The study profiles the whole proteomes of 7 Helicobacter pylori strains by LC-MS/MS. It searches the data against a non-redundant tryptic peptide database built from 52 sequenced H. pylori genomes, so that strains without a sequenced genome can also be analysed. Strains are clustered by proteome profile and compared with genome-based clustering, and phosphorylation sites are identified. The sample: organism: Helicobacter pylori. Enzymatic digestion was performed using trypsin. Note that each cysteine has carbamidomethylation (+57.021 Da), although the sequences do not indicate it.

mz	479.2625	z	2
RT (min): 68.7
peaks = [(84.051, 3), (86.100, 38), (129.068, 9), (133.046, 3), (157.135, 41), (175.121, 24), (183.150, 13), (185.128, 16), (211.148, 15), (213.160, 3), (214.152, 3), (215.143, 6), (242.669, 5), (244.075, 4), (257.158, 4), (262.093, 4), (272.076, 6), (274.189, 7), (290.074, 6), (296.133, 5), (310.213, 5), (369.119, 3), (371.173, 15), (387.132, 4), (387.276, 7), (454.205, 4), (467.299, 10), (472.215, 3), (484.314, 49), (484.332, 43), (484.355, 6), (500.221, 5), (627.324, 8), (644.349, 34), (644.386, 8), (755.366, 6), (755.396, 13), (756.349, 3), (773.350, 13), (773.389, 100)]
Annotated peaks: {"175.121": "y1", "274.189": "y2", "387.276": "y3", "484.332": "y4", "242.669": "y4++", "644.349": "y5", "773.389": "y6", "185.128": "b2", "257.158": "y2-NH3", "467.299": "y4-NH3", "627.324": "y5-NH3", "755.396": "y6-H2O", "157.135": "a2", "213.160": "int LV", "310.213": "int PLV", "500.221": "int IECP", "133.046": "C(cam) immonium"}
Putative peptide: AIECPLVR
Chance of being right: 0.99
Next best: none
Formula: C41H72N12O12S; Mass error: -0.9 ppm; Matched intensity: 59%; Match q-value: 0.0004; Protein match: Lon protease (lon1, A0A377IQM1); Location: 383-390; Species: Helicobacter pylori; Order not fixed by the main ion series: A1-I2